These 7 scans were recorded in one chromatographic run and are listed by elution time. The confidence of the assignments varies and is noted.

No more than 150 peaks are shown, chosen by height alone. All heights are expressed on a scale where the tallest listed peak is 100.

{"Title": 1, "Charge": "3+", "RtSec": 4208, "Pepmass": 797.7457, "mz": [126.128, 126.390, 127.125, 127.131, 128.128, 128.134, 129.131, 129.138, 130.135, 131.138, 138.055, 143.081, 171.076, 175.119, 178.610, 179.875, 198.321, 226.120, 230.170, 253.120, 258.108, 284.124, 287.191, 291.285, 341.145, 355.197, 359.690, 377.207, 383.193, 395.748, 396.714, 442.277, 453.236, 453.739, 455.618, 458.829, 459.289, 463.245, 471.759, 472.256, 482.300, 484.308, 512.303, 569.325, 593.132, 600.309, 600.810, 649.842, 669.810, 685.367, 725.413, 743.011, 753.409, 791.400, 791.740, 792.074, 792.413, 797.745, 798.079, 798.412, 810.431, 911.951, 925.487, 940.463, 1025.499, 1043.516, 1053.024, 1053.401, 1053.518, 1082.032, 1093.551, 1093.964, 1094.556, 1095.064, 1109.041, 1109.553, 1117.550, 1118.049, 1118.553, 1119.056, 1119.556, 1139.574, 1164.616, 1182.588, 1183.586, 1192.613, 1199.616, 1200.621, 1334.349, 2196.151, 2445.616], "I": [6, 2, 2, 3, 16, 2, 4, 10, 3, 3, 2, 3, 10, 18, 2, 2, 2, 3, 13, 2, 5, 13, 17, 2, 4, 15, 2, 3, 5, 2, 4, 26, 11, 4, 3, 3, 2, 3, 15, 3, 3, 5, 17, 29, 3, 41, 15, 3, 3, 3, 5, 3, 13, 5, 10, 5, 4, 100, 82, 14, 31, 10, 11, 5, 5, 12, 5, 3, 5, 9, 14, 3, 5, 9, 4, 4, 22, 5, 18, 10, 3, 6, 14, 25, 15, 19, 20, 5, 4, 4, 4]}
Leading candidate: [TMT6plex]-GPQGPSGP[Oxidation]P[Oxidation]GVP[Oxidation]GSP[Oxidation]GSSRPGLR [tentative, 40%] / none of these [tentative, 60%]
Peak assignments: reporter ion = 126.128, reporter ion = 127.125, reporter ion = 127.131, reporter ion = 128.128, reporter ion = 128.134, reporter ion = 129.131, reporter ion = 129.138, reporter ion = 130.135, reporter ion = 131.138, int. GP[Oxidation]-CO = 143.081, int. GP[Oxidation] = 171.076, y1+ = 175.119, int. PQ = 226.120, cleaved tag = 230.170, int. SGP[Oxidation] = 258.108, int. GP[Oxidation]P[Oxidation] = 284.124, b1+ = 287.191, int. GP[Oxidation]P[Oxidation]G = 341.145, int. P[Oxidation]P[Oxidation]GV = 383.193, y4+ = 442.277, y9-NH3++ = 463.245, y9++ = 471.759, y9++ isotope = 472.256, a3+ = 484.308, b3+ = 512.303, b4+ = 569.325, y12++ = 600.309, y12++ isotope = 600.810, y13++ = 649.842, a6+ = 725.413, b6+ = 753.409, y16++ = 791.400, prec-H2O+++ = 791.740, prec-H2O+++ isotope = 792.074, prec-H2O+++ 2nd isotope = 792.413, prec+++ = 797.745, prec+++ isotope = 798.079, prec+++ 2nd isotope = 798.412, b7+ = 810.431, y19++ = 911.951, y9-NH3+ = 925.487, y20++ = 940.463, b21-H2O++ = 1043.516, y22++ = 1053.024, y22++ isotope = 1053.518, b10+ = 1093.551, b10+ isotope = 1094.556, a11+ = 1164.616, y12-NH3+ = 1182.588, y12-NH3+ isotope = 1183.586, b11+ = 1192.613, y12+ = 1199.616, y12+ isotope = 1200.621

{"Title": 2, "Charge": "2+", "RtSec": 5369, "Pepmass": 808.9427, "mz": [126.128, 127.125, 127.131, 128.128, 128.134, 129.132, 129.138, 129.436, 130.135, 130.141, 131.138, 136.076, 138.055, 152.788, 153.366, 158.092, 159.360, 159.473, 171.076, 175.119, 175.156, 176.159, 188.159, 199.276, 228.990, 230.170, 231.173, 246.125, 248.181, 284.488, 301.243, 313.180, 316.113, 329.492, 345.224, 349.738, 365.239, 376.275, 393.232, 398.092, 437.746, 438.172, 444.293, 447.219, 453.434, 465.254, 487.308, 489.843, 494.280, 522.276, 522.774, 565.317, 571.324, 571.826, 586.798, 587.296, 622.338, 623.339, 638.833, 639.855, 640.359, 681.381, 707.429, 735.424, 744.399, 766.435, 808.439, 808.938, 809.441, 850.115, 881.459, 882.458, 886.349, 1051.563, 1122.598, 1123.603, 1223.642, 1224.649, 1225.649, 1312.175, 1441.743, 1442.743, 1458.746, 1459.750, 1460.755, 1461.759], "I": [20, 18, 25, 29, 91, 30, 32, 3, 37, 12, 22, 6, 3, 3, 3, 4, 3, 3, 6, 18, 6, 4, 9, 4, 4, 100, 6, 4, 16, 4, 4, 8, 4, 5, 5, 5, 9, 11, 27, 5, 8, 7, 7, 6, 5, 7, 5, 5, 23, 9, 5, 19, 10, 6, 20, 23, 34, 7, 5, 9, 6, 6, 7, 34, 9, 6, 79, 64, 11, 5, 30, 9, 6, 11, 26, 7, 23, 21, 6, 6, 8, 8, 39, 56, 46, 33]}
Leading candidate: [TMT6plex]-YTAGIHGNEVLGR with an M+1 precursor [firm, 99%]
Formula: C68[13C]4H115N20[15N]O21
Share of listed intensity explained: 71%
Bond coverage: 11 of 12
Taxon: Homo sapiens
Peak assignments: reporter ion = 126.128, reporter ion = 127.125, reporter ion = 127.131, reporter ion = 128.128, reporter ion = 128.134, reporter ion = 129.132, reporter ion = 129.138, reporter ion = 130.135, reporter ion = 130.141, reporter ion = 131.138, immonium Y = 136.076, y1-NH3+ = 158.092, y1+ = 175.119, cleaved tag = 230.170, cleaved tag isotope = 231.173, y3+ = 345.224, a1+ = 365.239, b1+ = 393.232, int. HGNE = 438.172, y4+ = 444.293, b7++ = 465.254, b2+ = 494.280, b8++ = 522.276, b8++ isotope = 522.774, b3+ = 565.317, b9++ = 586.798, b9++ isotope = 587.296, b4+ = 622.338, b4+ isotope = 623.339, a5+ = 707.429, b5+ = 735.424, y7+ = 744.399, prec++ = 808.439, prec++ isotope = 808.938, prec++ 2nd isotope = 809.441, y8+ = 881.459, y8+ isotope = 882.458, y10+ = 1051.563, y11+ = 1122.598, y11+ isotope = 1123.603, y12+ = 1223.642, y12+ isotope = 1224.649, y12+ 2nd isotope = 1225.649

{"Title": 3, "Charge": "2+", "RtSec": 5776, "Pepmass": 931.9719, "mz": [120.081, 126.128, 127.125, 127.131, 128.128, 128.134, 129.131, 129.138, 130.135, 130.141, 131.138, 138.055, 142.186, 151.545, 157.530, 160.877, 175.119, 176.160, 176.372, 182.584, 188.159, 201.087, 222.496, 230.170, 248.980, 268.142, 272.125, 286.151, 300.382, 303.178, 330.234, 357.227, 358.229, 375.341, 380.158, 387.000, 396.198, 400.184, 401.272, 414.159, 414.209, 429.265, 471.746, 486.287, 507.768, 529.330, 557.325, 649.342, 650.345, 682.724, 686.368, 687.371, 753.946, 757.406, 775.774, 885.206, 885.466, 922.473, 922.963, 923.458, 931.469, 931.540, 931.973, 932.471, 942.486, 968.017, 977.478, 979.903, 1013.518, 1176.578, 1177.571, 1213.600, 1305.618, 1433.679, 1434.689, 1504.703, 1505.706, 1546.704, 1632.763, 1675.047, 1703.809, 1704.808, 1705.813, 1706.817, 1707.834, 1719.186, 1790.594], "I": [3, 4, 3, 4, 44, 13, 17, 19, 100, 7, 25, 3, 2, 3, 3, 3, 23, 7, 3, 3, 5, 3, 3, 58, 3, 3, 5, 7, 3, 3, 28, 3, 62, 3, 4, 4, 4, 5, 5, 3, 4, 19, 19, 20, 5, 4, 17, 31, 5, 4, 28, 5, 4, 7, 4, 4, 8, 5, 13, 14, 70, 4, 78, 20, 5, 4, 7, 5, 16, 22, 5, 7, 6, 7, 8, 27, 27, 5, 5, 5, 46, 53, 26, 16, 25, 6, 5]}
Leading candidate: [TMT6plex]-QAGAEAQGAAEAFQQR with an M+1 precursor [firm, 99%]
Formula: C75[13C]4H125N24[15N]O27
Share of listed intensity explained: 75%
Bond coverage: 12 of 15
Taxon: Homo sapiens
Peak assignments: immonium F = 120.081, reporter ion = 126.128, reporter ion = 127.125, reporter ion = 127.131, reporter ion = 128.128, reporter ion = 128.134, reporter ion = 129.131, reporter ion = 129.138, reporter ion = 130.135, reporter ion = 130.141, reporter ion = 131.138, y1+ = 175.119, int. AE = 201.087, cleaved tag = 230.170, int. AEA = 272.125, y2-NH3+ = 286.151, y2+ = 303.178, a1+ = 330.234, b1+ = 358.229, int. AEAQ = 400.184, a2+ = 401.272, y3-NH3+ = 414.209, b2+ = 429.265, b3+ = 486.287, a4+ = 529.330, b4+ = 557.325, y5+ = 649.342, y5+ isotope = 650.345, b5+ = 686.368, b5+ isotope = 687.371, b6+ = 757.406, b7+ = 885.466, prec-H2O++ = 922.473, prec-NH3++ = 922.963, prec-NH3++ isotope = 923.458, prec++ = 931.469, prec++ isotope = 931.973, prec++ 2nd isotope = 932.471, b8+ = 942.486, y9+ = 977.478, b9+ = 1013.518, y11+ = 1176.578, y11+ isotope = 1177.571, b11+ = 1213.600, y12+ = 1305.618, y14+ = 1433.679, y14+ isotope = 1434.689, y15+ = 1504.703, y15+ isotope = 1505.706

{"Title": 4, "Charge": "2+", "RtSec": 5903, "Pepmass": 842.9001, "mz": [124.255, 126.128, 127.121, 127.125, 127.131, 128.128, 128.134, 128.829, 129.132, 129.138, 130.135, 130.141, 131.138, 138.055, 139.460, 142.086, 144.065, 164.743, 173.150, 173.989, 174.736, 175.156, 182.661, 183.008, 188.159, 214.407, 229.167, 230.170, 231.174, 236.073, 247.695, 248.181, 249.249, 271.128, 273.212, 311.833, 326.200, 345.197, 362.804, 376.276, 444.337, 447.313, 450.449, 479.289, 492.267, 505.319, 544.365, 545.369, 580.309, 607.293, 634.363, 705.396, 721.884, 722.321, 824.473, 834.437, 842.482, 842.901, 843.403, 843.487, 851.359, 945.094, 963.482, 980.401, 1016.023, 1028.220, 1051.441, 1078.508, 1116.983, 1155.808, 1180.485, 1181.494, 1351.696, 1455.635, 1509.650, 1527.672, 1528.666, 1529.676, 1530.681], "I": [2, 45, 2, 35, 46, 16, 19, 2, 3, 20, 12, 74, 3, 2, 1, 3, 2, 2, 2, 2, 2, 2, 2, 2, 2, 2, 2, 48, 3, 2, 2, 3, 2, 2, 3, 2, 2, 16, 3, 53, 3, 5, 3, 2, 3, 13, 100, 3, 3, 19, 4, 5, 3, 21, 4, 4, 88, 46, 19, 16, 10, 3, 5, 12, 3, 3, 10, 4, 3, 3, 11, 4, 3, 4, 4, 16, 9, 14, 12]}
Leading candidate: [TMT6plex]-DFDDEEAEEK[TMT6plex] [firm, 99%]
Formula: C66[13C]8H111N13[15N]2O29
Error: -1.5 ppm
Share of listed intensity explained: 62%
Bond coverage: 9 of 9
Taxon: Homo sapiens
Peak assignments: reporter ion = 126.128, reporter ion = 127.121, reporter ion = 127.125, reporter ion = 127.131, reporter ion = 128.128, reporter ion = 128.134, reporter ion = 129.132, reporter ion = 129.138, reporter ion = 130.135, reporter ion = 130.141, reporter ion = 131.138, cleaved tag = 230.170, cleaved tag isotope = 231.174, b1+ = 345.197, y1+ = 376.276, b2+ = 492.267, y2+ = 505.319, b3+ = 607.293, y3+ = 634.363, y4+ = 705.396, b4+ = 722.321, y5+ = 834.437, prec++ = 842.901, prec++ isotope = 843.403, b5+ = 851.359, y6+ = 963.482, b6+ = 980.401, b7+ = 1051.441, y7+ = 1078.508, b8+ = 1180.485, b8+ isotope = 1181.494

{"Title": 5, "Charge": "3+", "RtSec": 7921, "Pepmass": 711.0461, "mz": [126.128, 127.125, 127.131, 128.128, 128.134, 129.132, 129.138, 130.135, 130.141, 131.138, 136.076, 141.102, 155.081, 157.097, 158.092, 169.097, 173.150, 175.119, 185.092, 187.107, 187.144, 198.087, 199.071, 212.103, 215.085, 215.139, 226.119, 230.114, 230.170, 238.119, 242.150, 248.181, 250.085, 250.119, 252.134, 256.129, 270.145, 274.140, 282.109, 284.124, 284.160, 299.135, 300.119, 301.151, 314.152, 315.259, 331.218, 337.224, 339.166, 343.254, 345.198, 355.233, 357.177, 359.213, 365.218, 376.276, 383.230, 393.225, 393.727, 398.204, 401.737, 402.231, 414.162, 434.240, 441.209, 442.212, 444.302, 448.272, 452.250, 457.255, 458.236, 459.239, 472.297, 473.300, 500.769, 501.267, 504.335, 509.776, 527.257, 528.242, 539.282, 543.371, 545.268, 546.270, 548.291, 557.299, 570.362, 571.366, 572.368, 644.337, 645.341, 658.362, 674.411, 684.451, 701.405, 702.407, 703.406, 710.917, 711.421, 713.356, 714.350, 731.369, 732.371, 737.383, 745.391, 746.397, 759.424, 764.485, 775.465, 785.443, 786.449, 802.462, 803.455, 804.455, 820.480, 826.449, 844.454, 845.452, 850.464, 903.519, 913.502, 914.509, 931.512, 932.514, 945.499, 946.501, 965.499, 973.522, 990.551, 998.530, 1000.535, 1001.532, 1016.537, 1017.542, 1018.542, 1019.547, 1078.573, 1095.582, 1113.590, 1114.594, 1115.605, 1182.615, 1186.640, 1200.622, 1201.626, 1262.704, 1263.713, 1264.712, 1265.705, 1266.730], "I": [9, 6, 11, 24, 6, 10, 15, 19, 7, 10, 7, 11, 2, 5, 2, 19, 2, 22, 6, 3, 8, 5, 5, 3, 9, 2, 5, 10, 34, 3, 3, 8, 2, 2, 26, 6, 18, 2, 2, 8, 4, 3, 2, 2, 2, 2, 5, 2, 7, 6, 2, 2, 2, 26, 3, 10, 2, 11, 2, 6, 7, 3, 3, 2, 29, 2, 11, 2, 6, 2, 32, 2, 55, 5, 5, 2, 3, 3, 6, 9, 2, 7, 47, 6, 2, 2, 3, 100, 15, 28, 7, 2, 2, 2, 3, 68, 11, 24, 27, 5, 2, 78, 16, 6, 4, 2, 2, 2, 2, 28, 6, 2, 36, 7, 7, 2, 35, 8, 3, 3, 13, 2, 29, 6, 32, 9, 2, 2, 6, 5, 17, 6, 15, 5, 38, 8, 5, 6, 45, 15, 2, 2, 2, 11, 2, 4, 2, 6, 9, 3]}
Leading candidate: [TMT6plex]-EIVMTQSPATLSVSPGER [firm, 99%]
Formula: C88[13C]4H156N23[15N]O31S
Error: -1.4 ppm
Share of listed intensity explained: 83%
Bond coverage: 15 of 17
Peak assignments: reporter ion = 126.128, reporter ion = 127.125, reporter ion = 127.131, reporter ion = 128.128, reporter ion = 128.134, reporter ion = 129.132, reporter ion = 129.138, reporter ion = 130.135, reporter ion = 130.141, reporter ion = 131.138, int. PA-CO = 141.102, int. PG = 155.081, int. SP-CO = 157.097, y1-NH3+ = 158.092, int. PA = 169.097, y1+ = 175.119, int. SP = 185.092, int. SV = 187.107, int. TL-CO = 187.144, int. TQ-H2O = 212.103, int. TL = 215.139, int. TQ = 230.114, cleaved tag = 230.170, int. SPA-H2O = 238.119, int. PAT-H2O = 252.134, int. SPA = 256.129, int. PAT = 270.145, int. SVS = 274.140, int. PGE = 284.124, int. VSP = 284.160, a1+ = 331.218, int. SPAT = 357.177, b1+ = 359.213, int. PATL = 383.230, y4-NH3+ = 441.209, y4-NH3+ isotope = 442.212, a2+ = 444.302, y4+ = 458.236, y4+ isotope = 459.239, b2+ = 472.297, b2+ isotope = 473.300, y5-H2O+ = 527.257, y5-NH3+ = 528.242, a3+ = 543.371, y5+ = 545.268, y5+ isotope = 546.270, y11-H2O++ = 548.291, y11++ = 557.299, b3+ = 571.366, b3+ isotope = 572.368, y6+ = 644.337, y6+ isotope = 645.341, a4+ = 674.411, b4+ = 702.407, b4+ isotope = 703.406, y7-H2O+ = 713.356, y7+ = 731.369, y7+ isotope = 732.371, b5-H2O+ = 785.443, b5-H2O+ isotope = 786.449, b5+ = 803.455, b5+ isotope = 804.455, y8-H2O+ = 826.449, y8+ = 844.454, y8+ isotope = 845.452, a6+ = 903.519, b6-H2O+ = 913.502, b6-H2O+ isotope = 914.509, b6+ = 931.512, b6+ isotope = 932.514, y9+ = 945.499, y9+ isotope = 946.501, a7+ = 990.551, y10-H2O+ = 998.530, b7-H2O+ = 1000.535, b7-H2O+ isotope = 1001.532, y10+ = 1016.537, y10+ isotope = 1017.542, b7+ = 1018.542, b7+ isotope = 1019.547, y11-H2O+ = 1095.582, y11+ = 1113.590, y11+ isotope = 1114.594, y11+ 2nd isotope = 1115.605, y12-H2O+ = 1182.615, b9+ = 1186.640, y12+ = 1200.622, y12+ isotope = 1201.626

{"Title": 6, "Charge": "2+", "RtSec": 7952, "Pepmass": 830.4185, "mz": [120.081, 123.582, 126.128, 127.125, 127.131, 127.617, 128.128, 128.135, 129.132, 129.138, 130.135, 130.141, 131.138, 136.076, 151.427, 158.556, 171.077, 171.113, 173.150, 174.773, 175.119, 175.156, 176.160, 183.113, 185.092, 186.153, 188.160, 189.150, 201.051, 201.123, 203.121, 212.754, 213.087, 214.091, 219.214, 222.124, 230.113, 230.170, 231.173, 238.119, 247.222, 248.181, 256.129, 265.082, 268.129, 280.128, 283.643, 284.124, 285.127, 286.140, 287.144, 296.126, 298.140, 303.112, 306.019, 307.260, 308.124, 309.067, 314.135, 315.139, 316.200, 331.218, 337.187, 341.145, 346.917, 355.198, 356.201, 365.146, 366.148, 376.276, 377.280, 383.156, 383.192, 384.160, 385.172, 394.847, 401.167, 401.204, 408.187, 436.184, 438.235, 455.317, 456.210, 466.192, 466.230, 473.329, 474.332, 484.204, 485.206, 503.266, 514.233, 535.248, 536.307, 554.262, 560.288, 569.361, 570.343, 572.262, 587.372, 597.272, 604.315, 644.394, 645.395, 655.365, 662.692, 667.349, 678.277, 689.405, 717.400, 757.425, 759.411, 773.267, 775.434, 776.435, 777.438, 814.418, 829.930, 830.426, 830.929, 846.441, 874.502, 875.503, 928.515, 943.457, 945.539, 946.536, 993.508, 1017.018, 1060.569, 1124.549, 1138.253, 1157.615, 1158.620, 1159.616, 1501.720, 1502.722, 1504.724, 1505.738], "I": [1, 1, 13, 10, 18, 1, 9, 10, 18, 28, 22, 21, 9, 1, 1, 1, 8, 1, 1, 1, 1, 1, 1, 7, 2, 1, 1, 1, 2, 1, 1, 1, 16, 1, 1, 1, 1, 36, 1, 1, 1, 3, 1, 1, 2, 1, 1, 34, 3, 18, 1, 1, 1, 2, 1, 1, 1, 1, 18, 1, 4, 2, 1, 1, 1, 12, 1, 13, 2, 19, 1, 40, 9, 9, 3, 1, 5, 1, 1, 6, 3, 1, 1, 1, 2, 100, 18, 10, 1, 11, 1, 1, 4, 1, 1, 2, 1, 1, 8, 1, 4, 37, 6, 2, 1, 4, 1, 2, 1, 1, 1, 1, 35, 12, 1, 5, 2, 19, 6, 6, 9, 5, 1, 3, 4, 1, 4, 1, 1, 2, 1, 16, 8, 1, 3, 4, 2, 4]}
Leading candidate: [TMT6plex]-TGDTIEFMC[Carbamidomethyl]K[TMT6plex] [good, 90%]
Formula: C66[13C]8H120N14[15N]2O22S2
Error: -11.4 ppm
Share of listed intensity explained: 33%
Bond coverage: 8 of 9
Peak assignments: immonium F = 120.081, reporter ion = 126.128, reporter ion = 127.125, reporter ion = 127.131, reporter ion = 128.128, reporter ion = 128.135, reporter ion = 129.132, reporter ion = 129.138, reporter ion = 130.135, reporter ion = 130.141, reporter ion = 131.138, cleaved tag = 230.170, cleaved tag isotope = 231.173, b1+ = 331.218, y1+ = 376.276, y1+ isotope = 377.280, b3+ = 503.266, y2+ = 536.307, b4+ = 604.315, y3+ = 667.349, a5+ = 689.405, b5+ = 717.400, y4+ = 814.418, prec++ = 830.426, prec++ isotope = 830.929, b6+ = 846.441, y5+ = 943.457, b7+ = 993.508, b8+ = 1124.549

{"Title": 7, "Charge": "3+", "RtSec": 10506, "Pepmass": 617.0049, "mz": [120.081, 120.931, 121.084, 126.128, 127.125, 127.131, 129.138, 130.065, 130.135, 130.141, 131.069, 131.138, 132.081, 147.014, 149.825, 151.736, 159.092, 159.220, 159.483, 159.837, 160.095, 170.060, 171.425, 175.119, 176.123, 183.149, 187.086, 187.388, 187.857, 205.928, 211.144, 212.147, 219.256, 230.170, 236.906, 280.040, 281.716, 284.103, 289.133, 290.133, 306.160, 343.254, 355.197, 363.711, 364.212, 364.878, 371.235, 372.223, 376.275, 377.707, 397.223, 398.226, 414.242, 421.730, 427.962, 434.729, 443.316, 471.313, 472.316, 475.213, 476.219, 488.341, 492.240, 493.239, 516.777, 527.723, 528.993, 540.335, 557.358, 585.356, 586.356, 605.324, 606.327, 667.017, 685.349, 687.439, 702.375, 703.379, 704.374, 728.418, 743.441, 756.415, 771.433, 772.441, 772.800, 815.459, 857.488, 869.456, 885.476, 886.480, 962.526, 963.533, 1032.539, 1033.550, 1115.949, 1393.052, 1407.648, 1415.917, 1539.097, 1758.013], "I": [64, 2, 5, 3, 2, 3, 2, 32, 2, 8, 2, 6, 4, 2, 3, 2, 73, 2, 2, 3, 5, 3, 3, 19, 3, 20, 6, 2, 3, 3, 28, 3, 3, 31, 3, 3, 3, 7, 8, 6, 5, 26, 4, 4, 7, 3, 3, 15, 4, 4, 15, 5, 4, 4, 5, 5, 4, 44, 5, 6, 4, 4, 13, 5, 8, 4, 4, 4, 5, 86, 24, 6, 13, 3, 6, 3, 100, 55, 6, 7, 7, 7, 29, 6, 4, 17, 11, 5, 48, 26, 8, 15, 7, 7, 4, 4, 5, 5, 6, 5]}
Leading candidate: [TMT6plex]-LQNWNFLPLWMR with an M+2 precursor [firm, 99%]
Formula: C86[13C]4H132N21[15N]O18S
Share of listed intensity explained: 78%
Bond coverage: 11 of 11
Taxon: Homo sapiens
Peak assignments: immonium F = 120.081, immonium F isotope = 121.084, reporter ion = 126.128, reporter ion = 127.125, reporter ion = 127.131, reporter ion = 129.138, reporter ion = 130.135, reporter ion = 130.141, reporter ion = 131.138, immonium W = 159.092, y1+ = 175.119, y1+ isotope = 176.123, int. LP-CO = 183.149, int. LP = 211.144, int. LP isotope = 212.147, cleaved tag = 230.170, y2-NH3+ = 289.133, y2+ = 306.160, b1+ = 343.254, int. PLW = 397.223, int. PLW isotope = 398.226, a2+ = 443.316, b2+ = 471.313, b2+ isotope = 472.316, y3-NH3+ = 475.213, y3-NH3+ isotope = 476.219, y3+ = 492.240, y3+ isotope = 493.239, a3+ = 557.358, b3+ = 585.356, b3+ isotope = 586.356, y4+ = 605.324, y4+ isotope = 606.327, y5-NH3+ = 685.349, y5+ = 702.375, y5+ isotope = 703.379, a4+ = 743.441, b4+ = 771.433, b4+ isotope = 772.441, y6+ = 815.459, a5+ = 857.488, b5+ = 885.476, b5+ isotope = 886.480, y7+ = 962.526, y7+ isotope = 963.533, b6+ = 1032.539, b6+ isotope = 1033.550

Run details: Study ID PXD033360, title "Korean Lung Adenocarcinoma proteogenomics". The origin of the sample is Homo sapiens. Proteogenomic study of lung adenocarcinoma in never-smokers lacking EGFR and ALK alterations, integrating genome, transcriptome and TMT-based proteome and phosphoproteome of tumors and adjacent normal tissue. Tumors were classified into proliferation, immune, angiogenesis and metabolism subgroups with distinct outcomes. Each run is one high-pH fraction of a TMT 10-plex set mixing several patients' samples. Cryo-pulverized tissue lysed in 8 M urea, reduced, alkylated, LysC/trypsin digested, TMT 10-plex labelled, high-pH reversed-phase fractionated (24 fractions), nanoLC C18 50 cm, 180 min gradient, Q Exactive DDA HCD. Sample details: material: lung tissue; clinical group: never-smoker lung adenocarcinoma without EGFR or ALK alteration; extract: tryptic peptides, high-pH reversed-phase fraction, global proteome; fraction: 12. Peptides were produced with trypsin as the protease. Measured on Q Exactive (HCD).